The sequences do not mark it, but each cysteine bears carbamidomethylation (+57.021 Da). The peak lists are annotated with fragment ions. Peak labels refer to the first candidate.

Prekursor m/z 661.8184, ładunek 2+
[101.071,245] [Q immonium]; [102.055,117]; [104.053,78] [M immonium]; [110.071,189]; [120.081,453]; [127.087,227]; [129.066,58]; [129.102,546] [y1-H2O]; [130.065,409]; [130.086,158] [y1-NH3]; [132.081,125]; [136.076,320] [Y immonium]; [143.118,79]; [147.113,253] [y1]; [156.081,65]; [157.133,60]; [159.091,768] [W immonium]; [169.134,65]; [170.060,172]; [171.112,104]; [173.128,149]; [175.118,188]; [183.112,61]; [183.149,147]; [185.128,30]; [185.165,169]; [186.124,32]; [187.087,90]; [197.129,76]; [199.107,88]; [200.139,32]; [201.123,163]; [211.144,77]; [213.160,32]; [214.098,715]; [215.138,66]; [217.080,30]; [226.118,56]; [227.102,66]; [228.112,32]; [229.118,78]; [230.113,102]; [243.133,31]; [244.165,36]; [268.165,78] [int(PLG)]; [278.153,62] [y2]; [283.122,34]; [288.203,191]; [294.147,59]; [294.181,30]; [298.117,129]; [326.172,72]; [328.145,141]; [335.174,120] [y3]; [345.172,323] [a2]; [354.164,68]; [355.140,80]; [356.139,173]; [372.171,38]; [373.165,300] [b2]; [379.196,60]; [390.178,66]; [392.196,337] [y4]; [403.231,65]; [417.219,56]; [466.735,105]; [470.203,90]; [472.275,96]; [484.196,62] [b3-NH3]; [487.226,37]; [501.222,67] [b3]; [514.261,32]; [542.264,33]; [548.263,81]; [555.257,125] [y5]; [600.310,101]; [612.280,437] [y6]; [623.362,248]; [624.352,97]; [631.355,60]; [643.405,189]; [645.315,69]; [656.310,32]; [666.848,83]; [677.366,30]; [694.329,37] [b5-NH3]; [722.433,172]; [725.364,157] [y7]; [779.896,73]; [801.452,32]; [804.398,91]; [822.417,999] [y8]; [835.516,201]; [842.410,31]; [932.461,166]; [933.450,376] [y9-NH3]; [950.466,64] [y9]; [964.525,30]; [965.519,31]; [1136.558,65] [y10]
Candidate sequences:
1. WWQPLGYGGMK (secure, 99%)
Modifications: none | Theoretical neutral mass: 1321.6278 Da | Mass error: -4.2 ppm | Intensity explained: 42% | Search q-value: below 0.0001 | Protein's organism: Dreissena polymorpha | Stretches of unproven order: none

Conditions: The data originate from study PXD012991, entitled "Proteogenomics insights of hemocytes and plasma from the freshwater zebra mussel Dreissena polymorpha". Sample organism: Dreissena polymorpha. Protease for the digest: trypsin. The instrument was Q Exactive.